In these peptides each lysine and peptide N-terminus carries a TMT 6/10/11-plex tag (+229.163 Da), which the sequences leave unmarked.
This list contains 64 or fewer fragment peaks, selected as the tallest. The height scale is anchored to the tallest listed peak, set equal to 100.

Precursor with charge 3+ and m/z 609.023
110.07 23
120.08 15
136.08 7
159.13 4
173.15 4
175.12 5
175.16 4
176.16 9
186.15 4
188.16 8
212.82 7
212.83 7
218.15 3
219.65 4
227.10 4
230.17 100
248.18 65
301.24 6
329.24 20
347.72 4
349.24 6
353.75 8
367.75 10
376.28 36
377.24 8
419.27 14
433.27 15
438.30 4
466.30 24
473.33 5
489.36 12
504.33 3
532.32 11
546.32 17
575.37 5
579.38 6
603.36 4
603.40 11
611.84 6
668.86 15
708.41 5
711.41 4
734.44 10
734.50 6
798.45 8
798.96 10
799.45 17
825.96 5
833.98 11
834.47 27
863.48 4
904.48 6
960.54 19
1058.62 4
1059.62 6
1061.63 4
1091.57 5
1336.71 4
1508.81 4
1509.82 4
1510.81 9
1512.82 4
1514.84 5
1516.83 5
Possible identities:
1. FKMPEMNLK 50%
2. FKMPEMNIK 50%
Mass alone cannot separate the I and L versions.
Neutral mass: 1824.047 Da
Interpreted peaks for the leading candidate:
y1+	376.28
y2+	489.36
y3+	603.40
y4+	734.44
y5+	863.48
y6+	960.54
y7+	1091.57
b1+	377.24
b2+	734.50
b2++	367.75
b3++	433.27
b5++	546.32
b6++	611.84
b7+	1336.71
b7++	668.86
a1+	349.24
F immonium	120.08
tag ion	230.17

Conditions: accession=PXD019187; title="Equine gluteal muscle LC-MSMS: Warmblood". Sample species: Equus caballus. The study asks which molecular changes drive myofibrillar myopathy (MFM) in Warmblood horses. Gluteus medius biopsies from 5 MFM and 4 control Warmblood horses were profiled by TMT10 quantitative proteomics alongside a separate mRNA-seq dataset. Recorded for this sample: strain: Warmblood; material: gluteus medius muscle; mixed groups: myofibrillar myopathy and control horses in one TMT10 set; extract: RIPA buffer protein extract, tryptic peptides. The peptides come from proteins digested with trypsin. Instrument: Q Exactive HF.